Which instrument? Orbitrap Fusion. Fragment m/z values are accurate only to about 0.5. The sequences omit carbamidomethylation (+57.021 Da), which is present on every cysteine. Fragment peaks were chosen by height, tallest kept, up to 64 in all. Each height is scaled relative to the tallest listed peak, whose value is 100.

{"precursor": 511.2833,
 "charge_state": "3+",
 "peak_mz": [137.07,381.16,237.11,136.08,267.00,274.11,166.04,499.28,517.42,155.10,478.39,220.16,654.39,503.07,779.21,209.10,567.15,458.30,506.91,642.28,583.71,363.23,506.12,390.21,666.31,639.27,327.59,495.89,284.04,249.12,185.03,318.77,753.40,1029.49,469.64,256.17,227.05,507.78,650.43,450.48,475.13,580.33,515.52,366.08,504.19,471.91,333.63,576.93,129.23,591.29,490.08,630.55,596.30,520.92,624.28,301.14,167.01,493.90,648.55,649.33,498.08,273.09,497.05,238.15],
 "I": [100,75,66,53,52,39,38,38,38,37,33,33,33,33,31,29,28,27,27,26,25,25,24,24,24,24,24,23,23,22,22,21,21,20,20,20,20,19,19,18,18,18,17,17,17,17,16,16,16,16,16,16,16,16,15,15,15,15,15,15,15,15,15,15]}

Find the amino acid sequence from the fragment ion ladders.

The precursor ion (m/z 511.2833, charge 3+) has a neutral mass of 1530.828 Da.

Series: y; read from: C-terminus; start: water plus a proton (19.018):
y ion 155.10: +136.08 = a gap that this step does not resolve
y ion 381.16: +226.06 = possibly E + P, or L/I + L/I (order not shown)
y ion 517.42: +136.26 = a gap that this step does not resolve
y ion 654.39: +136.97 = H
y ion 753.40: +99.01 = V
y ion 1029.49: +276.09 = possibly E + F, or E + M(+15.99), or L/I + Y (order not shown)
Subtract the last y ion from the whole peptide (MH+): 502.35 = a gap that this step does not resolve

From a start of one proton (1.007), the b ions read from the N-terminal end:
b2 237.11: +236.10 = possibly H + V (order not shown)
b3 366.08: +128.97 = E
b4 503.07: +136.99 = H
b5 666.31: +163.24 = Y
b6 779.21: +112.90 = L/I

Reading, N- to C-terminus: <236.10>EHYLVH<136.26><226.06><136.08> (unresolved stretches are given as masses). Read L as L or I.

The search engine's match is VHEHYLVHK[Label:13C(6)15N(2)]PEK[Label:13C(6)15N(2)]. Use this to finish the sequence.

- VH: calculated 236.127, observed 236.10
- K[Label:13C(6)15N(2)]: calculated 136.109, observed 136.26
- PE: calculated 226.095, observed 226.06
- K[Label:13C(6)15N(2)]: calculated 136.109, observed 136.08
Whole peptide: calculated 1530.828 Da, measured 1530.828.

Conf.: very strong, 99%
Assigned peaks: 155.10 = y1 | 381.16 = y3 | 517.42 = y4 | 654.39 = y5 | 753.40 = y6 | 1029.49 = y8 | 515.52 = y8++ | 583.71 = y9++ | 648.55 = y10++ | 478.39 = y11+++ | 237.11 = b2 | 366.08 = b3 | 503.07 = b4 | 666.31 = b5 | 333.63 = b5++ | 779.21 = b6 | 390.21 = b6++ | 137.07 = y1-H2O | 363.23 = y3-H2O | 209.10 = a2 | 499.28 = b8-H2O++ or y4-H2O | 136.08 = imm(Y)